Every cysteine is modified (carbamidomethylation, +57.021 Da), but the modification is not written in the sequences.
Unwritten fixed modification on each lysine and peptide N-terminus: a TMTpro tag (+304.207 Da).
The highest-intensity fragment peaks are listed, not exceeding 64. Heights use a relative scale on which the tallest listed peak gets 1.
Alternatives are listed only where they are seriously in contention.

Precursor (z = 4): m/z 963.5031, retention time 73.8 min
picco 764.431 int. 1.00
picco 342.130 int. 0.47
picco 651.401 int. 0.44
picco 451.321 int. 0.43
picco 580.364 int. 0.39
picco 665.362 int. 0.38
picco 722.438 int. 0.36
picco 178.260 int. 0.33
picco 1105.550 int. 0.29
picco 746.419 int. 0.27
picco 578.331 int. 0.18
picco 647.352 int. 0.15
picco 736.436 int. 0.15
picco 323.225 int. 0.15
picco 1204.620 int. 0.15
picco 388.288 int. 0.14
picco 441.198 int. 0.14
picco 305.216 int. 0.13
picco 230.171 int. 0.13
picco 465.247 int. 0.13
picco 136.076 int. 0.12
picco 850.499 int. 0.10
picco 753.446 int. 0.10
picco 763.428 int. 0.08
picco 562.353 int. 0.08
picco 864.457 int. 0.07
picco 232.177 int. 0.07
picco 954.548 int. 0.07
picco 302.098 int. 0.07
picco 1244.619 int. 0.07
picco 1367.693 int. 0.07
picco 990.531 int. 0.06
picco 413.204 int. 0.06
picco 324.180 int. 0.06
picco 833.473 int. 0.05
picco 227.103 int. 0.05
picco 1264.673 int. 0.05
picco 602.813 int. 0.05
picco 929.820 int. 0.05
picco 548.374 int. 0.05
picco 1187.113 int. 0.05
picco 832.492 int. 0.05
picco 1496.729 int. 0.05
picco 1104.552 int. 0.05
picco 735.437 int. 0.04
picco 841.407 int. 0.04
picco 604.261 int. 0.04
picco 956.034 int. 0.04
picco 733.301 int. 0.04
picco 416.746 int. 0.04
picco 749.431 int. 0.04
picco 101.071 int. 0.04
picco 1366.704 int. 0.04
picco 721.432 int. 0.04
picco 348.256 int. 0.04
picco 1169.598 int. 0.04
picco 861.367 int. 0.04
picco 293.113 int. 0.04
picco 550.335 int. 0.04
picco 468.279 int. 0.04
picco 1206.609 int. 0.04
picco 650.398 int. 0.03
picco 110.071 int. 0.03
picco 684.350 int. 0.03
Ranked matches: {"CISVPEDVYEQGCVKDVDEGLQAAEK": "99%"}
Theoretical neutral mass: 3849.9586 Da; Protein match: Acetyl-CoA carboxylase 2 (Acacb, E9Q4Z2); Position in protein: 411-436; Species: Mus musculus; Observed mass: 3849.983 Da; Order not shown by the fragments: P5-E6, Q11-V14, D18-L21
Identified fragments: {"451.321": "y1+", "580.364": "y2+", "651.401": "y3+", "722.438": "y4+", "850.499": "y5+", "1264.673": "y9+", "956.034": "y12++", "465.247": "b1+", "578.331": "b2+", "665.362": "b3+", "764.431": "b4+", "990.531": "b6+", "1105.550": "b7+", "1204.620": "b8+", "1367.693": "b9+", "1496.729": "b10+", "1187.113": "b15++", "1244.619": "b16++", "562.353": "y2-H2O+", "832.492": "y5-H2O+", "833.473": "y5-NH3+", "416.746": "y5-H2O++", "647.352": "b3-H2O+", "746.419": "b4-H2O+", "550.335": "a2+", "736.436": "a4+", "227.103": "PE internal", "293.113": "YE internal", "302.098": "DEG internal", "342.130": "PED internal", "413.204": "SVPE internal", "441.198": "VPED internal", "604.261": "PEDVY internal", "733.301": "PEDVYE internal", "749.431": "GCVK internal", "101.071": "immonium Q", "136.076": "immonium Y", "305.216": "cleaved tag"}

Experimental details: organism=Mus musculus. Proteins were cut into peptides with trypsin. Fragmentation: HCD; instrument: Orbitrap Fusion Lumos.